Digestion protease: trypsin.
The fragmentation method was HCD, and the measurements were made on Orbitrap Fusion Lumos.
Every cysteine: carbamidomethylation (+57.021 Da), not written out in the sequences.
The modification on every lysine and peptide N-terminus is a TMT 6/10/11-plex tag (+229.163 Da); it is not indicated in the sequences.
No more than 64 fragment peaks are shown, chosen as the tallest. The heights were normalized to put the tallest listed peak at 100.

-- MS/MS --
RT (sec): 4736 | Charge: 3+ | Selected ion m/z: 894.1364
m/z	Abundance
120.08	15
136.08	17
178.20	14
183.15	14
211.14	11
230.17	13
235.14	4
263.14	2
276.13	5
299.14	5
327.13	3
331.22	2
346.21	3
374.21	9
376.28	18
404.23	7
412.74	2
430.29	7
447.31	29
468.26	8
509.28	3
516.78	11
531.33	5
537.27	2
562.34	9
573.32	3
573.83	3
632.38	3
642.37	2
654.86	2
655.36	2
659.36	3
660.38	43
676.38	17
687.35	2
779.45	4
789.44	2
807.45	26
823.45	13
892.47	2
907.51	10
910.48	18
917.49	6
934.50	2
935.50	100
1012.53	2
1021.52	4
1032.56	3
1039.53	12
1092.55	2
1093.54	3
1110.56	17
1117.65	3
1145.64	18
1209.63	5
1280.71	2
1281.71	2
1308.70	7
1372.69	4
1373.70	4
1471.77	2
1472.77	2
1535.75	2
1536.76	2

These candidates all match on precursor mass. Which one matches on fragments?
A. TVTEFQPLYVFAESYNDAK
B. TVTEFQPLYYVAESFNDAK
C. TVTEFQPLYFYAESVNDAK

Best fit: B

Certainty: confident, 99%
Explained peaks: 120.08 Imm-F, 136.08 Imm-Y, 183.15 internal PL-CO, 211.14 internal PL, 230.17 cleaved tag, 235.14 internal YV-CO, 263.14 internal YV, 276.13 internal FQ, 299.14 internal YY-CO, 327.13 internal YY, 331.22 b1, 374.21 internal PLY, 376.28 y1, 430.29 b2, 447.31 y2, 531.33 b3, 537.27 internal PLYY, 562.34 y3, 632.38 a4, 642.37 b4-H2O, 659.36 y4-NH3, 660.38 b4, 676.38 y4, 779.45 a5, 789.44 b5-H2O, 807.45 b5, 823.45 y5, 892.47 y6-H2O, 907.51 a6, 910.48 y6, 917.49 b6-H2O, 935.50 b6, 1021.52 y7-H2O, 1032.56 b7, 1039.53 y7, 1092.55 y8-H2O, 1093.54 y8-NH3, 1110.56 y8, 1117.65 a8, 1145.64 b8, 1209.63 y9, 1280.71 a9, 1281.71 a9 isotope, 1308.70 b9, 1372.69 y10, 1373.70 y10 isotope, 1471.77 b10, 1472.77 b10 isotope, 1535.75 y11, 1536.76 y11 isotope